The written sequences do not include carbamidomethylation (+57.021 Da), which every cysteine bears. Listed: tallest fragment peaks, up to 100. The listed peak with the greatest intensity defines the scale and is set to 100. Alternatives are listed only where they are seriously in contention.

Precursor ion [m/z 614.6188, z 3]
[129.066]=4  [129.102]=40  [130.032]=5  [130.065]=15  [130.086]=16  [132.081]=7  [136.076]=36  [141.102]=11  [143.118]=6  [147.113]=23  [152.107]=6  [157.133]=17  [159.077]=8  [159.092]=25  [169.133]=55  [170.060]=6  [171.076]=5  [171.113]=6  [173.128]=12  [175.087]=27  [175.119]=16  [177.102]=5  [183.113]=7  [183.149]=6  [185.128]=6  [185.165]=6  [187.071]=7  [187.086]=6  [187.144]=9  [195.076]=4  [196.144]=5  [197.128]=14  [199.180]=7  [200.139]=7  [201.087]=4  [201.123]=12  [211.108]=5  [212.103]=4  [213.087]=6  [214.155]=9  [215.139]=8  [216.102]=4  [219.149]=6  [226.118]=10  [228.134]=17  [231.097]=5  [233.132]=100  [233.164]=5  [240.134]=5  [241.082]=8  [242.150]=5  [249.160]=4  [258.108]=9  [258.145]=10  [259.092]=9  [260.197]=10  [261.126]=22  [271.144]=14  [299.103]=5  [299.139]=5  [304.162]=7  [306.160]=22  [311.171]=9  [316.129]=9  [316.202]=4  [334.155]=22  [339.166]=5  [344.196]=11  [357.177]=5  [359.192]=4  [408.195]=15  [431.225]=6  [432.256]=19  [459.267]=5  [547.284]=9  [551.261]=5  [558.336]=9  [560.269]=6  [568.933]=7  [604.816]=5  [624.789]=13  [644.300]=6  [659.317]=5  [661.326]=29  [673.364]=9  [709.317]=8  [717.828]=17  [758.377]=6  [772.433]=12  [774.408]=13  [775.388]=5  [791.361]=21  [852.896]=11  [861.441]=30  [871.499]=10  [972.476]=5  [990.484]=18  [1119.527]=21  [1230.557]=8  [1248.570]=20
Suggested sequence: M[+15.9949]IFWEEESLNDREK (0.99)
Modified residues: oxidation on M1
Molecular formula: C80H120N20O28S
Calculated monoisotopic mass: 1840.8302 Da
Error: +2.4 ppm
Protein: Plasmid stabilization system protein (VSAL_p840_53, B6ET24)
Protein positions: 1-14
Protein's organism: Aliivibrio salmonicida
Observed mass: 1840.835 Da
Peaks accounted for: 233.132 = a2; 129.102 = y1-18; 861.441 = y7; 661.326 = y5; 159.092 = Imm-W; 147.113 = y1; 261.126 = b2; 1119.527 = y9; 791.361 = y12(2+); 1248.570 = y10; 432.256 = y3; 990.484 = y8; 717.828 = y11(2+); 130.086 = y1-17; 408.195 = b3; 197.128 = b2-64; 624.789 = y10(2+); 774.408 = y6; 344.196 = b3-64; 258.145 = y2-18; 547.284 = y4; 1230.557 = y10-18; 709.317 = y11-17(2+); 560.269 = y9(2+); 431.225 = y7(2+); 644.300 = y5-17; 659.317 = b5-64; 551.261 = y9-18(2+); 972.476 = y8-18

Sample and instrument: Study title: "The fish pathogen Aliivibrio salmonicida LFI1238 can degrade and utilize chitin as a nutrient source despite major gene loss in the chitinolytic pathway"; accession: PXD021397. The sample was prepared from Aliivibrio salmonicida LFI1238. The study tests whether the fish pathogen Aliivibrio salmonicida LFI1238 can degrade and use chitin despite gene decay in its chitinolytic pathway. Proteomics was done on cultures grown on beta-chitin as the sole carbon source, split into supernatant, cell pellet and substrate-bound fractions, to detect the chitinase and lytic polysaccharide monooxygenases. The sample: strain: LFI1238; medium: minimal medium with 1% beta-chitin as sole carbon source; time: mid-exponential phase. For digestion, trypsin was used. Measured on Q Exactive (HCD).